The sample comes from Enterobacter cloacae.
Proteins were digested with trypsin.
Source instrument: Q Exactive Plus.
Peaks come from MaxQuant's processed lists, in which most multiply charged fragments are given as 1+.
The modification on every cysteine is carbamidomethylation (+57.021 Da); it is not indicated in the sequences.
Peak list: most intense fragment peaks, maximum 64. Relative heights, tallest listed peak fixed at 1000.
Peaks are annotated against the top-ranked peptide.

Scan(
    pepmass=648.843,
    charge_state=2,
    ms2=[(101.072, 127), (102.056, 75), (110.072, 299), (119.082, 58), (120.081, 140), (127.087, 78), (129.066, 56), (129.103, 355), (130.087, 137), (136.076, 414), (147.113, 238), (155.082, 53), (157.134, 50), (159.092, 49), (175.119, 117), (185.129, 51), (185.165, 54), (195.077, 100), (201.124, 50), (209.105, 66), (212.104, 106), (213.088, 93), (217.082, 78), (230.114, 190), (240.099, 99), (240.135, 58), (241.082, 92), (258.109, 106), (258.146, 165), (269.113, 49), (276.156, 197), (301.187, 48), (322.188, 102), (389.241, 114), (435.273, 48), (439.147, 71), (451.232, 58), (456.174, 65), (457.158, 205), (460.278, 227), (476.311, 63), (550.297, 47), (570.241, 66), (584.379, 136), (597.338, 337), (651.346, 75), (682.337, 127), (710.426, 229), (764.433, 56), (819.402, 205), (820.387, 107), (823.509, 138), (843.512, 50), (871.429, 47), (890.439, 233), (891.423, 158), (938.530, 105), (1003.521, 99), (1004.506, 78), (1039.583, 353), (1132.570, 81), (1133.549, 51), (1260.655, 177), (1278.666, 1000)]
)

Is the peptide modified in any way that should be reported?
No modification to report.

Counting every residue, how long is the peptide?
11 residues.

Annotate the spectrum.
101.072	a1
102.056	imm. E
110.072	imm. H
129.103	y1-H2O
130.087	y1-NH3
147.113	y1
157.134	int(AI-CO)
185.129	int(AI)
209.105	int(HA)
217.082	int(TD)
230.114	a2
240.099	b2-H2O
241.082	b2-NH3
258.109	b2
258.146	y2-H2O
276.156	y2
322.188	int(LHA)
389.241	y3
435.273	int(LLHA)
451.232	int(HAIE)
456.174	b4-H2O
457.158	b4-NH3
460.278	y4
570.241	b5-NH3
597.338	y5
682.337	b6-H2O
710.426	y6
819.402	b7-H2O
820.387	b7-NH3
823.509	y7
890.439	b8-H2O
891.423	b8-NH3
938.530	y8
1003.521	b9-H2O
1004.506	b9-NH3
1039.583	y9
1132.570	b10-H2O
1133.549	b10-NH3

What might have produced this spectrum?
QETDLLHAIEK (0.99)